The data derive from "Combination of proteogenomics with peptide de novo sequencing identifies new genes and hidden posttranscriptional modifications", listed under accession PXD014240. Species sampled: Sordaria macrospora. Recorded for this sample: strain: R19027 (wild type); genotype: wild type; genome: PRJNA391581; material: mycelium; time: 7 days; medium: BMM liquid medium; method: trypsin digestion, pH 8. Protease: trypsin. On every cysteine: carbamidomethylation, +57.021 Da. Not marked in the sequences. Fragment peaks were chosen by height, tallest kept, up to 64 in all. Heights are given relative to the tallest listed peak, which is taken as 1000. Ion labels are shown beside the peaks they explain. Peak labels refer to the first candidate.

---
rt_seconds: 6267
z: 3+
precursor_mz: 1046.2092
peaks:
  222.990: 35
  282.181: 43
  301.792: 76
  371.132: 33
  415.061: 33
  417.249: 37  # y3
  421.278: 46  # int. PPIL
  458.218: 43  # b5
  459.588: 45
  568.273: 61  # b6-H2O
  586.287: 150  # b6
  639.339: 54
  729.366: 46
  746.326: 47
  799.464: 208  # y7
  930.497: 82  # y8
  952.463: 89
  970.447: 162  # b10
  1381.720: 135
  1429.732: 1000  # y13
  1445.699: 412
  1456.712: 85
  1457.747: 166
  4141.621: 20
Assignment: VTADAQPASEPPILM[Oxidation]AVPSSLDMPTLAEIR, 0.60
Precursor neutral mass: 3135.606 Da